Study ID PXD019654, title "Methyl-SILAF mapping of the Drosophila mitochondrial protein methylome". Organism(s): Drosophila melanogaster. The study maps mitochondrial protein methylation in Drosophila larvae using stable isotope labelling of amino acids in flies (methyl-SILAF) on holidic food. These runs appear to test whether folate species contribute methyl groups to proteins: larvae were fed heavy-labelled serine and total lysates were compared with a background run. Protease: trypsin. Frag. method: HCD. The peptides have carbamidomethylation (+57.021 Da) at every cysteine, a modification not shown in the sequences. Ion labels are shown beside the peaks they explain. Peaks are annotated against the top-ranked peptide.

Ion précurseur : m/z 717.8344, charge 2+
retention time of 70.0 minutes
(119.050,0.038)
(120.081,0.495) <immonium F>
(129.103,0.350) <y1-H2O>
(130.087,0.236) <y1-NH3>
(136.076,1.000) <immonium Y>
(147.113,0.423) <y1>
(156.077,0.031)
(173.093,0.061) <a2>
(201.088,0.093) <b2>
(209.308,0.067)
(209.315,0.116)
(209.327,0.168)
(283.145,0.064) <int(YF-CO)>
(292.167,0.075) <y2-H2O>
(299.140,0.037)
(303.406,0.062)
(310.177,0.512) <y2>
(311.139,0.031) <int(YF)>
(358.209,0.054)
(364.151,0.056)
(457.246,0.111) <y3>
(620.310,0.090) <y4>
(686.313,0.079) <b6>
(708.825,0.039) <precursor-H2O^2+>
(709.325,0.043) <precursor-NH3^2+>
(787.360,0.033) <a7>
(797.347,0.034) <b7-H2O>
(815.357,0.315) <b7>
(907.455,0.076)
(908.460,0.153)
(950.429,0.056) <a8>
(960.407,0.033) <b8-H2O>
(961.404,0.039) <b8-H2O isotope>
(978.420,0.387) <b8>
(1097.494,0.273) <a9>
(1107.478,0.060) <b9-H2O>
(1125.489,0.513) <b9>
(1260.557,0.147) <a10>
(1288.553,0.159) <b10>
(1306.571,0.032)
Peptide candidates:
- EAAREEEYFYK: almost certain
Modified residues: none | Elemental formula: C65H91N15O22 | Calculated monoisotopic mass: 1433.6463 Da | Precursor error: +5.5 ppm | Intensity explained: 87% | Cleavages seen: 6 of 10 | Observed mass: 1433.654 Da | Cleavage: one end was not made by the enzyme